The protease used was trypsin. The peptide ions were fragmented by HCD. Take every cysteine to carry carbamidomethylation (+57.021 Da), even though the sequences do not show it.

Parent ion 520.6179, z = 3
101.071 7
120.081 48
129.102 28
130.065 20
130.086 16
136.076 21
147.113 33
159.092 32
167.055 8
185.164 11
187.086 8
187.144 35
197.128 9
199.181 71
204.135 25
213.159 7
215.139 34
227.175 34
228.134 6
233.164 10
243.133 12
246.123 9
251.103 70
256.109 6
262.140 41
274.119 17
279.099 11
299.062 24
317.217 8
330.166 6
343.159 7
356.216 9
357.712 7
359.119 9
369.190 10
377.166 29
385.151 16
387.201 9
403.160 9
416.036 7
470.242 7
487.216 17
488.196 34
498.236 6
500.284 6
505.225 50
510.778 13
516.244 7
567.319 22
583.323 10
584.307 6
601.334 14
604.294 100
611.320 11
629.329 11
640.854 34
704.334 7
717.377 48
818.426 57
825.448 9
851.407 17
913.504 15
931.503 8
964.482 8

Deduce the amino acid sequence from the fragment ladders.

The neutral mass of the precursor (m/z 520.6179, 3+) is 1558.832 Da.

y ions, from the C-terminus, starting at water plus a proton (19.018):
y1 147.113: +128.095 = K
y2 262.140: +115.027 = D
y3 377.166: +115.026 = D
y4 505.225: +128.059 = Q
y5 604.294: +99.069 = V
y6 717.377: +113.083 = L/I
y7 818.426: +101.049 = T
y8 931.503: +113.077 = L/I
Delta mass, final y ion to intact peptide (MH+): 628.34 = an unresolved gap

The b ions, taken from the N-terminus, build up from a proton (1.007):
b2 227.175: +226.168 = perhaps L/I + L/I
b3 356.216: +129.041 = E
b5 629.329: +273.113 = a gap consistent with C(+57.02) + L/I, or S + W

These singly charged ions give only part of the sequence: [226.168 Da]E[273.113 Da]LTLVQDDK. Each L may be isoleucine.

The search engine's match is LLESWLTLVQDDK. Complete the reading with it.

LL accounts for the 226.168 gap (calc. 226.168).
SW accounts for the 273.113 gap (calc. 273.111).
The peptide's calculated mass is 1558.824 Da.

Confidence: 0.99
Marked peaks:
604.294 → y5
199.181 → a2
818.426 → y7
505.225 → y4
717.377 → y6
262.140 → y2
187.144 → internal LT-CO
227.175 → b2
488.196 → y4-NH3
215.139 → internal LT
147.113 → y1
159.092 → imm W
377.166 → y3
129.102 → y1-H2O
487.216 → y4-H2O
274.119 → internal SW
385.151 → internal ESW-H2O
130.086 → y1-NH3
913.504 → y8-H2O
601.334 → a5
243.133 → internal LE
185.164 → internal LV-CO
629.329 → b5
611.320 → b5-H2O
369.190 → internal SWL-H2O
825.448 → b7-H2O
246.123 → internal SW-CO
387.201 → internal SWL
356.216 → b3
197.128 → internal LT-H2O
403.160 → internal ESW
359.119 → internal QDD
931.503 → y8
343.159 → internal VQD
516.244 → internal LESW
101.071 → imm Q
213.159 → internal LV
228.134 → internal VQ
256.109 → internal SW-H2O
330.166 → internal LES